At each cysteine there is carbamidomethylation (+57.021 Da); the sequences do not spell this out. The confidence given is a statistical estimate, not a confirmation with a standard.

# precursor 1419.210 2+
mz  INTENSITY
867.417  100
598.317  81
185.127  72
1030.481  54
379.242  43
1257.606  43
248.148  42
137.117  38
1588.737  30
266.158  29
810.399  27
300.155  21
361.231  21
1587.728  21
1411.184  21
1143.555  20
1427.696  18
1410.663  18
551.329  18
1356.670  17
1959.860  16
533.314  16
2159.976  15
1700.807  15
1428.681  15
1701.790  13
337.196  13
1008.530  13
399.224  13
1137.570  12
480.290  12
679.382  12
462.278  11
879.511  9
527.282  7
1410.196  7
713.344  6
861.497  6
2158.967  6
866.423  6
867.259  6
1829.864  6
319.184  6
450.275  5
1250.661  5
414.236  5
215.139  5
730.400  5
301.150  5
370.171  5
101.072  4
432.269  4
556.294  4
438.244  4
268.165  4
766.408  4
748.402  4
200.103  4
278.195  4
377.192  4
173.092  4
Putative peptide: EK(+8.01)ITAQSIEELCAVNLYGPDAQVDR(+10.01)
Conf.: 99%
Intensity explained: 82%
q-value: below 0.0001
Protein: DNA-dependent protein kinase catalytic subunit (PRKDC, P78527)
Position in protein: 1421-1445
Organism: Homo sapiens
Peak identities:
101.072 imm(Q)
173.092 internal TA
185.127 y1
200.103 internal AQ
215.139 internal IT
248.148 b2-H2O
266.158 b2
300.155 y2
301.150 internal TAQ
361.231 b3-H2O
379.242 b3
399.224 y3
414.236 internal ITAQ
462.278 b4-H2O
480.290 b4
527.282 y4
533.314 b5-H2O
551.329 b5
598.317 y5
679.382 b6
713.344 y6
748.402 b7-H2O
766.408 b7
810.399 y7
861.497 b8-H2O
867.417 y8
879.511 b8
1008.530 b9
1030.481 y9
1137.570 b10
1143.555 y10
1250.661 b11
1257.606 y11
1356.670 y12
1410.196 p-H2O++
1410.663 y13-NH3
1427.696 y13
1587.728 y14
1588.737 y14 isotope
1700.807 y15
1829.864 y16

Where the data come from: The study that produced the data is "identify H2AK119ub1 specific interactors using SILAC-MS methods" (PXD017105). The sample was obtained from Homo sapiens. The study seeks nuclear proteins that bind specifically to nucleosomes carrying H2A lysine 119 monoubiquitination. Immobilised unmodified H2A or H2AK119ub1 mononucleosomes were incubated with SILAC light or heavy 293T nuclear extracts, and the pull-downs were combined and analysed in forward and label-swapped reverse experiments, each in duplicate. Protease: trypsin. Instrument used: Q Exactive. Fragmentation used: HCD.